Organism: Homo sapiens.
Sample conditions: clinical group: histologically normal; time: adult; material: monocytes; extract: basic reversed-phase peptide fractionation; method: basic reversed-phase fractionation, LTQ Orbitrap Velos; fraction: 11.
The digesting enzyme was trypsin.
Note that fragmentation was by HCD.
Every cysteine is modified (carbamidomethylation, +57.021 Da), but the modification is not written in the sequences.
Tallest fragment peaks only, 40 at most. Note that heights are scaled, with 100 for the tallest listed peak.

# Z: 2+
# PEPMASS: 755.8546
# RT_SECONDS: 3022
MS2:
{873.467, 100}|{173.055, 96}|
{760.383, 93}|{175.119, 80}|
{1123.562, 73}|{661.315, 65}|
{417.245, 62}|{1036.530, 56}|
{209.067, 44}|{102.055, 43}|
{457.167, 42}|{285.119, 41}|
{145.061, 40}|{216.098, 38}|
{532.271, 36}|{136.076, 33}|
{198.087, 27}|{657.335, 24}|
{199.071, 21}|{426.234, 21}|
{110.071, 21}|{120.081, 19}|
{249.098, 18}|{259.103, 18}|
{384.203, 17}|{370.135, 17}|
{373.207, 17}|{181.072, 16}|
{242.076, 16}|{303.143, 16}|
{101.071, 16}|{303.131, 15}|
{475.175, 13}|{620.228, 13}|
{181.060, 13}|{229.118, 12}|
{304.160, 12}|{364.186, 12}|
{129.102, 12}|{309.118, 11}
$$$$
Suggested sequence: [+43.0058]-ESQSYLVEDLER (prob. 0.99)
Precursor error: -0.0 ppm
Matched intensity: 79%
Backbone bonds with an ion: 10 of 11
Source protein: Apoptosis-associated speck-like protein containing a CARD (PYCARD, Q9ULZ3)
Organism: Homo sapiens
Residues whose order the peaks leave open: S2-Q3
Annotated peaks: imm. Q 101.07, imm. E 102.06, imm. Y 136.08, a1 145.06, b1 173.06, y1 175.12, int(SQ-H2O) 198.09, int(SQ) 216.10, int(VE) 229.12, b2-H2O 242.08, int(SQS-H2O) 285.12, int(SQS) 303.13, y2 304.16, int(SYL) 364.19, b3-H2O 370.14, y3 417.25, b4-H2O 457.17, b4 475.18, y4 532.27, b5-H2O 620.23, y5 661.32, y6 760.38, y7 873.47, y8 1036.53, y9 1123.56